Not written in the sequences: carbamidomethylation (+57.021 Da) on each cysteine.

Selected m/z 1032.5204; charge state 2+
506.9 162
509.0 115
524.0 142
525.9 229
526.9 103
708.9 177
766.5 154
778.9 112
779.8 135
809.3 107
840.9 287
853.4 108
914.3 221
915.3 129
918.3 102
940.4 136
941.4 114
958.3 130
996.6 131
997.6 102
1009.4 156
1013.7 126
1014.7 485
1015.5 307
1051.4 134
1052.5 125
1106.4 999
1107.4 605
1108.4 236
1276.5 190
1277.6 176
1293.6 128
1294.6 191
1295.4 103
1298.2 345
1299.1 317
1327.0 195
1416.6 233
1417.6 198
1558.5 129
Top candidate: TAEQASSLGIPLSGLDDHPR
Chance of being right: 90%
Modified residues: none
Theoretical neutral mass: 2063.0283 Da
Cleavages seen: 5 of 19
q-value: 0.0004
Order taken from the database: T1-L8, G9-I10, L12-S13, G14-D16, D17-R20
Peak assignments: y10 (1106.4) | y10 iso1 (1107.4) | b14-H2O (1294.6) | y12 (1276.5) | y12 iso1 (1277.6) | y9 (1009.4) | y4 (524.0) | b10-H2O (940.4) | b10 (958.3) | y7 (809.3)

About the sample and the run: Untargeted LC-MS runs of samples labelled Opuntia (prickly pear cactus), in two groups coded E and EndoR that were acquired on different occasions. Digestion protease: trypsin. Fragmentation mode: CID. Expect fragment mass errors of up to 0.5 m/z.